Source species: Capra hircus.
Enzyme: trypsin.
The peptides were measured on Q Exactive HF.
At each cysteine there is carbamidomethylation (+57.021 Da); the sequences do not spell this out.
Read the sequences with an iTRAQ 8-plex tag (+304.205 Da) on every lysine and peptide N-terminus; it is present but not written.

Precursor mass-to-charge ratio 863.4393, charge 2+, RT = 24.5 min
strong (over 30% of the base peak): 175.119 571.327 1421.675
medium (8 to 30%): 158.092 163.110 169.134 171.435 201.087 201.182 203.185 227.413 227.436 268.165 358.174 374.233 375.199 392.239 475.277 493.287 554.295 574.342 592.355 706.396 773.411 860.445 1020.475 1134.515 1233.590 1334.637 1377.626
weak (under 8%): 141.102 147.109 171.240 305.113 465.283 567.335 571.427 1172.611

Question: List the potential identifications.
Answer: STVNCSTTPVAER
How sure: confident, 99%
Other candidates: none

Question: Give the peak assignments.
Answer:
m/z 175.119: y1 +R
m/z 375.199: y3 +AE
m/z 571.327: y5 +PV
m/z 773.411: y7 +TT
m/z 860.445: y8 +S
m/z 1020.475: y9 +C
m/z 1134.515: y10 +N
m/z 1233.590: y11 +V
m/z 1334.637: y12 +T
m/z 392.239: b1 +S
m/z 493.287: b2 +T
m/z 592.355: b3 +V
m/z 706.396: b4 +N
m/z 158.092: y1-NH3
m/z 358.174: y3-NH3
m/z 554.295: y5-NH3
m/z 475.277: b2-H2O
m/z 574.342: b3-H2O
m/z 201.087: int. AE
m/z 268.165: int. PVA